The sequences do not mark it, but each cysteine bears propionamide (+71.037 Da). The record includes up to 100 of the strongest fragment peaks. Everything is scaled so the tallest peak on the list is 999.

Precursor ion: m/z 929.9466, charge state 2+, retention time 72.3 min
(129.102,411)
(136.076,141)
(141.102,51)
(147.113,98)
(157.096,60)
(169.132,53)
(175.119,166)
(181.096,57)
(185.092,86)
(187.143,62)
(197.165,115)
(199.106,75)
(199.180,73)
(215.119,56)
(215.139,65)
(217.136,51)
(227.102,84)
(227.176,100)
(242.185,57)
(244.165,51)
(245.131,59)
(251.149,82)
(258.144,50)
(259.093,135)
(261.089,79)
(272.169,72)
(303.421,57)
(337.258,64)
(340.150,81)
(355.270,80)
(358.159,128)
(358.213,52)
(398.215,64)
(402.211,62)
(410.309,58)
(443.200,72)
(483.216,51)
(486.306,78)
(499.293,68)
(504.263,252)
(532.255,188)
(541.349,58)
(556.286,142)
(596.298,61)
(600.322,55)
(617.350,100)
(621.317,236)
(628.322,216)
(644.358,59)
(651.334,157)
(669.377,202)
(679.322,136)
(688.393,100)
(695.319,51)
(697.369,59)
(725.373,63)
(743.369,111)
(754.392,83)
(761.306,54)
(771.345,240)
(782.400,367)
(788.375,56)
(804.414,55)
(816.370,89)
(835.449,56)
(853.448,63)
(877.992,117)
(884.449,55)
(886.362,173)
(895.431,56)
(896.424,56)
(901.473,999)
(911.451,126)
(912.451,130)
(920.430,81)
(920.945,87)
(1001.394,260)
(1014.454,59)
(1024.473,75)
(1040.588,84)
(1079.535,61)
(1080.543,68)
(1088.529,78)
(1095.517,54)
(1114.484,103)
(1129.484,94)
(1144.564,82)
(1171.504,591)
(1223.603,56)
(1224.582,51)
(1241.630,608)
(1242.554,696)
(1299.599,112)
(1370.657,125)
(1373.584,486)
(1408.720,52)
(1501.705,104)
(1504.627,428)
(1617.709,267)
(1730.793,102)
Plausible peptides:
1. KLLMMAGIDDCYTSAR | 0.99
Monoisotopic mass: 1857.8787 Da
Precursor mass error: -0.0 ppm
Matched intensity: 33%
Backbone bonds with an ion: 11 of 15
Protein: Small ribosomal subunit protein uS5 (RPS2, P15880)
Measured neutral mass: 1857.879 Da
Interpreted peaks:
175.12,y1
771.35,y6
886.36,y7
1001.39,y8
1114.48,y9
1171.50,y10
1242.55,y11
1373.58,y12
1504.63,y13
1617.71,y14
1730.79,y15
242.19,b2
355.27,b3
486.31,b4
617.35,b5
688.39,b6
337.26,b3-H2O
600.32,b5-NH3
920.95,precursor-H2O 2+
358.21,internal-LLM
136.08,immonium Y

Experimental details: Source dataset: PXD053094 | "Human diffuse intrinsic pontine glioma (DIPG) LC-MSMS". The specimen is from Homo sapiens. Sample details: material: anti-Flag immunoprecipitate from whole-cell lysate; extract: Flag affinity pull-down, SDS-PAGE gel bands. Proteolytic enzyme: trypsin. Instrument used: Q Exactive HF. Fragmentation used: HCD.